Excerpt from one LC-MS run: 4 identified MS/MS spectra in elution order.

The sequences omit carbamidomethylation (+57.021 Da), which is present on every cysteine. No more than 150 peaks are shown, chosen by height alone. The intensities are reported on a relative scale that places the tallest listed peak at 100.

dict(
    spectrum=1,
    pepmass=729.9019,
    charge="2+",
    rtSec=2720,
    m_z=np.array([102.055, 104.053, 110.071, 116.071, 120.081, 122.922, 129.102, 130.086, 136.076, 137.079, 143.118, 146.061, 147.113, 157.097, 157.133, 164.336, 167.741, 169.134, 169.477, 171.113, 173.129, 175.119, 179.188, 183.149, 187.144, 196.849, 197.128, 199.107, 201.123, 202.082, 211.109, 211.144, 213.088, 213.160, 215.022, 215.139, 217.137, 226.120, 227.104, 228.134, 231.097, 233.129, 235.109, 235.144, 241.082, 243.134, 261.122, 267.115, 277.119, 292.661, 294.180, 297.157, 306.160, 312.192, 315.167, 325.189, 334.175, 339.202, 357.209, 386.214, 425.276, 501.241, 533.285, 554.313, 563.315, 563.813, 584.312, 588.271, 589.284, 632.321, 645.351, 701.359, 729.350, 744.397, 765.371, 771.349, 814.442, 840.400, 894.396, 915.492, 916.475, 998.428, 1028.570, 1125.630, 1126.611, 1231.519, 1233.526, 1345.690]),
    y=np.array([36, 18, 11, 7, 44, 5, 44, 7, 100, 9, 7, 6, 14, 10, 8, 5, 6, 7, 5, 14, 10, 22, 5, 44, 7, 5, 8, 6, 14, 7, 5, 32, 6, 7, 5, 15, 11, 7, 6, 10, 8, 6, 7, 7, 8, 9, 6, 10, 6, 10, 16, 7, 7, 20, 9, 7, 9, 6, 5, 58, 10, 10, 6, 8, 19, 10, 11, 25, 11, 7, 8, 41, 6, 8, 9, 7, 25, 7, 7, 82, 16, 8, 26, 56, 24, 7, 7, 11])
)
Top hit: IGYPITLISN(deam)GPGR
Certainty: confident
Matched intensity: 57%
Assigned peaks: {"136.076": "imm Y", "137.079": "imm Y M+1", "143.118": "a2", "171.113": "b2", "173.129": "int. IS-CO", "175.119": "y1", "183.149": "int. PI-CO", "187.144": "int. IT-CO", "197.128": "int. IT-H2O", "201.123": "int. IS", "211.144": "int. PI", "215.139": "int. IT", "233.129": "int. YP-CO", "261.122": "int. YP", "294.180": "int. PIT-H2O", "312.192": "int. PIT", "334.175": "b3", "386.214": "y4", "425.276": "int. PITL", "501.241": "y5", "554.313": "y11-H2O 2+", "563.315": "y11 2+", "563.813": "y11 2+ M+1", "588.271": "y6", "645.351": "b6", "701.359": "y7", "814.442": "y8", "915.492": "y9", "1028.570": "y10", "1125.630": "y11", "1345.690": "y13"}

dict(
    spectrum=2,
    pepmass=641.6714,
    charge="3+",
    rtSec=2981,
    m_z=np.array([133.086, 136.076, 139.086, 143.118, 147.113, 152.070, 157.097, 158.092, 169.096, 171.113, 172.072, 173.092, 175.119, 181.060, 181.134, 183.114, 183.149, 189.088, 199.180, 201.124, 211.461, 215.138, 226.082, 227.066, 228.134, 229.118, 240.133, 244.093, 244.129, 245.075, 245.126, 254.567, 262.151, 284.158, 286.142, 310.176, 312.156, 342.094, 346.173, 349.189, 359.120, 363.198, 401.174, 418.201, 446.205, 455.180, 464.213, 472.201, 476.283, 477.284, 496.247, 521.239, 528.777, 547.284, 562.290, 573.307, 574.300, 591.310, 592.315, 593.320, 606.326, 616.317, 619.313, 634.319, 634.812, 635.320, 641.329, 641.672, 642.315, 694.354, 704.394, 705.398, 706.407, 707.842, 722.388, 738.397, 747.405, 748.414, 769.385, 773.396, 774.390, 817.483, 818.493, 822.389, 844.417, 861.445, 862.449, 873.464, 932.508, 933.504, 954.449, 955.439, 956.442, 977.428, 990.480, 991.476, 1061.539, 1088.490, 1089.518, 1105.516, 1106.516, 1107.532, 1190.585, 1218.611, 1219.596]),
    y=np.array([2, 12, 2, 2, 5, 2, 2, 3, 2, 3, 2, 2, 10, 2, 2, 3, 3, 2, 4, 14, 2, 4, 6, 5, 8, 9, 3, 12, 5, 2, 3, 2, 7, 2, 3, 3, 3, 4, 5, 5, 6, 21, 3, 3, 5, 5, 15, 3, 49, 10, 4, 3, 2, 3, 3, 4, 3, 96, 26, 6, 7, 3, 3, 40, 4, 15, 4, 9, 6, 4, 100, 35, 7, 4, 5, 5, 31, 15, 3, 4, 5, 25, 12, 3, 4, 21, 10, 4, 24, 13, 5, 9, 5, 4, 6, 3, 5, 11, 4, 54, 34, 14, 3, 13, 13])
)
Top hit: KGYN(deam)GLLNEDIIDLTSR as its M+1 isotope
Certainty: fairly confident
Matched intensity: 80%
Assigned peaks: {"136.076": "imm Y", "143.118": "int. GL-CO", "158.092": "y1-NH3", "169.096": "b2-NH3", "171.113": "int. GL", "175.119": "y1", "189.088": "int. TS", "201.124": "int. DI-CO", "215.138": "int. LT", "226.082": "int. NE-H2O", "227.066": "int. ED-H2O", "228.134": "int. LN", "229.118": "int. DI", "244.093": "int. NE", "245.075": "int. ED", "245.126": "y2-NH3", "262.151": "y2", "286.142": "int. N(deam)GL", "346.173": "y3-NH3", "349.189": "b3", "359.120": "int. NED", "363.198": "y3", "446.205": "b4-H2O", "464.213": "b4", "472.201": "int. LNED", "476.283": "y4", "477.284": "y4 M+1", "521.239": "b5", "591.310": "y5", "592.315": "y5 M+1", "593.320": "y5 M+2", "606.326": "a6", "634.319": "b6", "635.320": "b6 M+1", "704.394": "y6", "705.398": "y6 M+1", "706.407": "y6 M+2", "747.405": "b7", "748.414": "b7 M+1", "817.483": "y7", "818.493": "y7 M+1", "844.417": "b8-NH3", "861.445": "b8", "862.449": "b8 M+1", "932.508": "y8", "933.504": "y8 M+1", "990.480": "b9", "991.476": "b9 M+1", "1061.539": "y9", "1088.490": "b10-NH3", "1105.516": "b10", "1106.516": "b10 M+1", "1218.611": "b11"}

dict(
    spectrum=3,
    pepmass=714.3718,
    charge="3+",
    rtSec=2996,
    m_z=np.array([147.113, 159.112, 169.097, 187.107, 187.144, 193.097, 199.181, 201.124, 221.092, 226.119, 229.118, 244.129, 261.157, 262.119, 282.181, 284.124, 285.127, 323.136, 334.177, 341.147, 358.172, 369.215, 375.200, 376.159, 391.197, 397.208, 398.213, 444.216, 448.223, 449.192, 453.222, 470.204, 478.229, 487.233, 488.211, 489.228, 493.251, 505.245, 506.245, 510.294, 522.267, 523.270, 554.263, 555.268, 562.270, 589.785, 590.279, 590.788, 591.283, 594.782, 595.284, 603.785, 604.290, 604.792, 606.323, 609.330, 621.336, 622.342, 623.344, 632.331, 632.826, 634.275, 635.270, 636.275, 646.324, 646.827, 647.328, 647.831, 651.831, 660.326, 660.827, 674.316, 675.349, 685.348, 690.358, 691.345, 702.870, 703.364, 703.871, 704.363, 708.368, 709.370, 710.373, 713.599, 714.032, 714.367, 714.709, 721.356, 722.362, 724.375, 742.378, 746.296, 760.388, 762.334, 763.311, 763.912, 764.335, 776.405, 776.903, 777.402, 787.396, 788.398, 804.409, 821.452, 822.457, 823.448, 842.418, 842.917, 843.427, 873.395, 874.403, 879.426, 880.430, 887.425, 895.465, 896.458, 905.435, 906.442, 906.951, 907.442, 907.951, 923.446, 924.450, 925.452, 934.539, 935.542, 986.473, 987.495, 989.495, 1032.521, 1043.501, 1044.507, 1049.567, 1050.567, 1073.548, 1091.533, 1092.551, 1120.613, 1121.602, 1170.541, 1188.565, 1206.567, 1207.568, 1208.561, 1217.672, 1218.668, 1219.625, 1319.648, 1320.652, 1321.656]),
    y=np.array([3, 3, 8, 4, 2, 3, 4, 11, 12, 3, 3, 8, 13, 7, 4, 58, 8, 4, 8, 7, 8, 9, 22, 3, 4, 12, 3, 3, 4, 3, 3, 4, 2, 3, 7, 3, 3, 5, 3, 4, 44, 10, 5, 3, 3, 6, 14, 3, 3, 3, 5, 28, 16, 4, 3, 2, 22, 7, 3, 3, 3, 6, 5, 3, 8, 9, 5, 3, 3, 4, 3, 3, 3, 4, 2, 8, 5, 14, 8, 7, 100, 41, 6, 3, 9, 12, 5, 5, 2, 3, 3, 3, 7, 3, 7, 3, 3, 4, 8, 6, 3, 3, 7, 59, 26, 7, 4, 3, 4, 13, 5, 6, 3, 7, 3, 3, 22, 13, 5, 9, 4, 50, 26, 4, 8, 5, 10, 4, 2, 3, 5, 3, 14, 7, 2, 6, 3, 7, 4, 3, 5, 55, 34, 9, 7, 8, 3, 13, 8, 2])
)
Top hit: YGLGSKDTTPADIISVFNNK as its M+1 isotope
Certainty: confident
Matched intensity: 72%
Assigned peaks: {"147.113": "y1", "159.112": "int. SV-CO", "169.097": "int. PA", "187.107": "int. SV", "193.097": "a2", "201.124": "int. IS", "221.092": "b2", "229.118": "int. DI", "244.129": "y2-NH3", "261.157": "y2", "262.119": "int. FN", "284.124": "int. PAD", "285.127": "int. PAD M+1", "334.177": "b3", "358.172": "y3-NH3", "375.200": "y3", "376.159": "int. FNN", "391.197": "b4", "397.208": "int. PADI", "398.213": "int. PADI M+1", "448.223": "int. SVFN", "453.222": "b9-H2O 2+", "478.229": "b5", "505.245": "y4-NH3", "506.245": "y4-NH3 M+1", "510.294": "int. PADII", "522.267": "y4", "523.270": "y4 M+1", "594.782": "b12-H2O 2+", "595.284": "b12-H2O 2+ M+1", "603.785": "b12 2+", "604.290": "b12 2+ M+1", "604.792": "b12 2+ M+2", "606.323": "b6", "609.330": "y11 2+", "621.336": "y5", "622.342": "y5 M+1", "623.344": "y5 M+2", "660.326": "b13 2+", "660.827": "b13 2+ M+1", "690.358": "y6-H2O", "691.345": "y6-NH3", "708.368": "y6", "709.370": "y6 M+1", "710.373": "y6 M+2", "714.032": "prec 3+", "714.367": "prec 3+ M+1", "714.709": "prec 3+ M+2", "721.356": "b7", "722.362": "b7 M+1", "760.388": "b15 2+", "821.452": "y7", "822.457": "y7 M+1", "895.465": "y17-NH3 2+", "905.435": "b9-H2O", "906.442": "b9-H2O M+1", "907.442": "b9-H2O M+2", "923.446": "b9", "924.450": "b9 M+1", "925.452": "b9 M+2", "934.539": "y8", "935.542": "y8 M+1", "1049.567": "y9", "1050.567": "y9 M+1", "1091.533": "b11", "1120.613": "y10", "1188.565": "b12-H2O", "1206.567": "b12", "1207.568": "b12 M+1", "1208.561": "b12 M+2", "1319.648": "b13", "1320.652": "b13 M+1", "1321.656": "b13 M+2"}

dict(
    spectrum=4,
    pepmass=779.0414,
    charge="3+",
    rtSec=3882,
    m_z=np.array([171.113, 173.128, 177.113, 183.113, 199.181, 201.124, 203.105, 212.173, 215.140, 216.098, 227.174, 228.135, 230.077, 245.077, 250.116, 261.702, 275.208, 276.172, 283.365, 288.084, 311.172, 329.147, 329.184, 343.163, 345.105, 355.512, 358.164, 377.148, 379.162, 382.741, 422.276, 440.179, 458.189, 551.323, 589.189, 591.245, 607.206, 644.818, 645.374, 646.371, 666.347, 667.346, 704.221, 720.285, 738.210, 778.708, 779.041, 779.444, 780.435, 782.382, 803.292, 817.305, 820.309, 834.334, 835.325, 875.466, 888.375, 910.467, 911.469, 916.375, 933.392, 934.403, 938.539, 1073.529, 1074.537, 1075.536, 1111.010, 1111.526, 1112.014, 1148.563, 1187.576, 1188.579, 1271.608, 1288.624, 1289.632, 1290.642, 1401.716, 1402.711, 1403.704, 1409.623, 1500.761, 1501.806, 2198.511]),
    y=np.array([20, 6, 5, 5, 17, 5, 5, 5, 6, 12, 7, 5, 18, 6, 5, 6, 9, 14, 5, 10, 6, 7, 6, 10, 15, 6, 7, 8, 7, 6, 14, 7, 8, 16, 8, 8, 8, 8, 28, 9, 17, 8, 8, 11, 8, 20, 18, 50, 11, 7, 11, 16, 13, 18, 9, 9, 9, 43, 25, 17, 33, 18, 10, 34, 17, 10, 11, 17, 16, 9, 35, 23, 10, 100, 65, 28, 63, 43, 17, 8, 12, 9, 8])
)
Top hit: LGGDDFDNVITNYMLDEFKK as its M+1 isotope
Certainty: confident
Matched intensity: 72%
Assigned peaks: {"171.113": "b2", "215.140": "int. IT", "216.098": "int. TN", "228.135": "b3", "230.077": "int. DN", "245.077": "int. DE", "275.208": "y2", "276.172": "int. FK", "288.084": "int. GDD", "311.172": "int. ITN-H2O", "329.147": "int. DNV", "329.184": "int. ITN", "343.163": "b4", "345.105": "int. GGDD", "358.164": "int. LDE", "377.148": "int. FDN", "379.162": "int. TNY", "422.276": "y3", "440.179": "b5-H2O", "458.189": "b5", "551.323": "y4", "644.818": "y10 2+", "666.347": "y5", "667.346": "y5 M+1", "720.285": "b7", "778.708": "prec 3+", "779.041": "prec 3+ M+1", "817.305": "b8-NH3", "834.334": "b8", "910.467": "y7", "911.469": "y7 M+1", "916.375": "b9-NH3", "933.392": "b9", "934.403": "b9 M+1", "1073.529": "y8", "1074.537": "y8 M+1", "1075.536": "y8 M+2", "1111.010": "y19 2+", "1187.576": "y9", "1188.579": "y9 M+1", "1271.608": "y10-NH3", "1288.624": "y10", "1289.632": "y10 M+1", "1290.642": "y10 M+2", "1401.716": "y11", "1402.711": "y11 M+1", "1403.704": "y11 M+2", "1500.761": "y12"}

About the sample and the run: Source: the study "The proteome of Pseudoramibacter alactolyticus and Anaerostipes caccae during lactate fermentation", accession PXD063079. Species listed for the study: Anaerostipes caccae and Pseudoramibacter alactolyticus. Mid-exponential cell pellets lysed by bead beating in deoxycholate/B-PER, TCA precipitation, reduction/alkylation, trypsin digestion, C18 tip cleanup; label-free nanoLC-MS/MS on Q Exactive, C18, positive mode, Top10 DDA. Conditions of this sample: material: cells; time: mid-exponential phase. Protein cleavage by trypsin. Tandem mass spectra were obtained on Q Exactive by means of HCD fragmentation.